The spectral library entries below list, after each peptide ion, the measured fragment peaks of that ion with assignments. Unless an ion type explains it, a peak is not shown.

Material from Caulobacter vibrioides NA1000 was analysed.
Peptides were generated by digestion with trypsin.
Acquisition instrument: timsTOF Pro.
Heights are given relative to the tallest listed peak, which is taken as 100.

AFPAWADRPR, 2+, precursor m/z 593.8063
mz: 272.170 | y: 1 | annotation: y2
mz: 428.267 | y: 3 | annotation: y3
mz: 558.294 | y: 2 | annotation: y9 2+
mz: 597.309 | y: 2 | annotation: y5-NH3
mz: 800.417 | y: 4 | annotation: y6
mz: 854.427 | y: 1 | annotation: y7-NH3
mz: 951.488 | y: 3 | annotation: y8-NH3
mz: 968.503 | y: 24 | annotation: y8
mz: 1186.610 | y: 100 | annotation: prec
How sure: near certain, 99%

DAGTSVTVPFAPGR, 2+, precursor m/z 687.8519
mz: 244.091 | y: 10 | annotation: b3
mz: 329.194 | y: 7 | annotation: y3
mz: 400.227 | y: 4 | annotation: y4
mz: 414.156 | y: 6 | annotation: b5-H2O
mz: 513.231 | y: 9 | annotation: b6-H2O
mz: 614.278 | y: 7 | annotation: b7-H2O
mz: 632.283 | y: 7 | annotation: b7
mz: 644.349 | y: 100 | annotation: y6
mz: 713.342 | y: 16 | annotation: b8-H2O
mz: 743.417 | y: 22 | annotation: y7
mz: 844.465 | y: 37 | annotation: y8
mz: 943.532 | y: 8 | annotation: y9
mz: 1030.565 | y: 5 | annotation: y10
How sure: near certain, 99%